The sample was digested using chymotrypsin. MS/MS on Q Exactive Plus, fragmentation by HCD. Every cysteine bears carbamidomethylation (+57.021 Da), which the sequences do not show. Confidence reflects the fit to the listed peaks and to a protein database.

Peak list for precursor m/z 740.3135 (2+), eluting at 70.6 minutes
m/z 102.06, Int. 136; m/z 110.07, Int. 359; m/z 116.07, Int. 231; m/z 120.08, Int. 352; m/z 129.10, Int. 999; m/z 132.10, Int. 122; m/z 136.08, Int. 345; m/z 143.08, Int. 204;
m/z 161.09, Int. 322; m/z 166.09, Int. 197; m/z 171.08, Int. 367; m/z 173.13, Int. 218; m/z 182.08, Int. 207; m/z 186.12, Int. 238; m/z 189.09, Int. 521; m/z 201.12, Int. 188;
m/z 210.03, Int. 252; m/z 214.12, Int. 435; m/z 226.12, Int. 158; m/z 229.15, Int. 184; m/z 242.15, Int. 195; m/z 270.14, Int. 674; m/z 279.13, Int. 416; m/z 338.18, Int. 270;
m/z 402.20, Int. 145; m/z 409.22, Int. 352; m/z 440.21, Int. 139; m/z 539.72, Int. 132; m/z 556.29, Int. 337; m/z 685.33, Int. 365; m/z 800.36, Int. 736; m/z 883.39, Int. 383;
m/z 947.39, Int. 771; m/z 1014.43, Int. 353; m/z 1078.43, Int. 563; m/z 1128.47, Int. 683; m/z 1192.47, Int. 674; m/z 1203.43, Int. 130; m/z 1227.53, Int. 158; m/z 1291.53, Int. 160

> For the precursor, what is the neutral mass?
By the relation M = (m/z − 1.00728) × 2, M is 1478.612 Da.

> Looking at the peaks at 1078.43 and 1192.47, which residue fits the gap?
The gap comes to 114.04. The residue that fits is asparagine (N), residue mass 114.04.

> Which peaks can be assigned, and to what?
947.39 [y7], 800.36 [y6], 1128.47 [y9-CH4SO], 270.14 [b3-H2O], 1192.47 [y9], 1078.43 [y8], 189.09 [b2], 214.12 [internal VN], 883.39 [y7-CH4SO], 171.08 [b2-H2O], 685.33 [y5], 1014.43 [y8-CH4SO], 409.22 [y3], 120.08 [imm F], 136.08 [imm Y], 556.29 [y4], 161.09 [a2], 338.18 [y2], 186.12 [internal VN-CO], 173.13 [internal TV-CO], 182.08 [y1], 201.12 [internal TV], 1291.53 [y10], 402.20 [b4], 102.06 [imm E], 539.72 [y8(2+)]

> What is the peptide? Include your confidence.
STVNMM(+15.99)DEFARY (confidence 99%)